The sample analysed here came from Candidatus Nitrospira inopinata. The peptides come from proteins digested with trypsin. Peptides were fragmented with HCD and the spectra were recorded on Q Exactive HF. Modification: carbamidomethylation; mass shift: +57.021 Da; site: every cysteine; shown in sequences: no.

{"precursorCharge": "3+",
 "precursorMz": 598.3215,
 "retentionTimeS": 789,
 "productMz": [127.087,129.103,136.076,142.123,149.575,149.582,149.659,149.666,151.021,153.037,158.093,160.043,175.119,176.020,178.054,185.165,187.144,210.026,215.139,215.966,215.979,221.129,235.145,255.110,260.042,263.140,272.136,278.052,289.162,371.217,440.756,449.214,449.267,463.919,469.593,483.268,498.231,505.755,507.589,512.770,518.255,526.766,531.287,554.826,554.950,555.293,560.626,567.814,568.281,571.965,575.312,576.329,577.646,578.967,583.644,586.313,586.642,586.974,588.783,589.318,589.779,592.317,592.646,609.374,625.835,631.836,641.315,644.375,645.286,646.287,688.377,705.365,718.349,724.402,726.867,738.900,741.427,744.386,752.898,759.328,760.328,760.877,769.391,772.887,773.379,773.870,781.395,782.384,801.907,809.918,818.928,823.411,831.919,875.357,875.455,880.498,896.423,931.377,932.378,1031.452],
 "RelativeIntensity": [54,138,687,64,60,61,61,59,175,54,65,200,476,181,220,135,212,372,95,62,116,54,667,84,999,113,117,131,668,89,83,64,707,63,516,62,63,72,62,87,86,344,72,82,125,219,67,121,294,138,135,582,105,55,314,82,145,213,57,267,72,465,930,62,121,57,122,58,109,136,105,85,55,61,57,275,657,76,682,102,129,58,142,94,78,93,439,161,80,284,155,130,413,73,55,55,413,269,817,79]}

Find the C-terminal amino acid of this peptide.
Residue: arginine (R).

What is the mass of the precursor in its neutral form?
The calculation (m/z − 1.00728) × 3 returns 1791.943 Da.

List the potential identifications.
LTGDRTHDRPLLENR, secure, 99%

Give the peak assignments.
158.093,y1-NH3
175.119,y1
187.144,a2
215.139,b2
263.140,b5-H2O^2+
272.136,y2-NH3
289.162,y2
371.217,y6^2+
440.756,y7-NH3^2+
449.267,y7^2+
518.255,b9-NH3^2+
526.766,b9^2+
531.287,y4
560.626,y14^3+
575.312,y9^2+
592.317,prec-H2O^3+
592.646,prec-NH3^3+
625.835,y10^2+
631.836,b11^2+
644.375,y5
688.377,b12^2+
724.402,y6-NH3
741.427,y6
744.386,b13-NH3^2+
752.898,b13^2+
781.395,b7
809.918,b14^2+
831.919,y14-NH3^2+
880.498,y7-NH3
896.423,b8